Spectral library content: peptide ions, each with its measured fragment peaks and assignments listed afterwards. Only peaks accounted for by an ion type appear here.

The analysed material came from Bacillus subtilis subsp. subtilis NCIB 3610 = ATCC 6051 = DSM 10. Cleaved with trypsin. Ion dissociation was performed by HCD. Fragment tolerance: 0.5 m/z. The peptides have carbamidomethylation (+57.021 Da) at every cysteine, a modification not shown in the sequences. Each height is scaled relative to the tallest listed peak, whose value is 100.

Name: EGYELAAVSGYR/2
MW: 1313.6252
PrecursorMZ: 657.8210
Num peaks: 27
332.1 15 b3-H2O
338.2 3 y2
350.1 17 b3
351.1 3 b3 isotope
378.1 4 y3-NH3
451.2 4 a4
461.2 19 b4-H2O
462.2 4 b4-H2O isotope
465.1 8 y4-NH3
466.1 3 y4-NH3 isotope
479.0 7 b4
482.1 35 y4
574.2 8 b5-H2O
581.2 27 y5
582.2 8 y5 isotope
592.2 4 b5
645.2 4 b6-H2O
652.2 58 y6
653.3 12 y6 isotope
723.3 100 y7
724.3 23 y7 isotope
836.3 47 y8
837.4 17 y8 isotope
947.3 4 y9-H2O
965.4 24 y9
966.5 9 y9 isotope
1128.6 4 y10
Estimated confidence: 0.99

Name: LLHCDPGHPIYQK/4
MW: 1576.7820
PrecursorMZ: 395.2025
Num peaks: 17
257.1 13 y2-H2O
275.1 25 y2
324.9 68 y5++
364.1 21 b3
438.2 53 y3
439.2 13 y3 isotope
451.5 58 y11+++
470.4 99 y8++
514.2 14 b9++
551.3 24 y4
607.9 23 y10++
639.2 13 b5
648.3 100 y5
649.3 30 y5 isotope
676.3 17 y11++
793.3 13 b7
939.5 13 y8
Estimated confidence: 0.99

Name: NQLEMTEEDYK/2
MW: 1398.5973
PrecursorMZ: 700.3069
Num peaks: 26
215.1 14 a2
225.1 6 b2-H2O
226.1 55 b2-NH3
243.1 100 b2
292.1 5 y2-H2O
293.1 11 y2-NH3
310.1 46 y2
339.2 11 b3-NH3
342.2 11 y5++
356.2 42 b3
425.2 18 y3
457.1 10 a4
468.2 6 b4-NH3
485.3 7 b4
536.1 6 y4-H2O
554.1 19 y4
683.1 21 y5
684.1 6 y5 isotope
784.3 30 y6
915.3 41 y7
916.3 12 y7 isotope
1026.3 12 y8-H2O
1044.3 49 y8
1045.3 17 y8 isotope
1157.5 55 y9
1158.7 23 y9 isotope
Estimated confidence: 0.99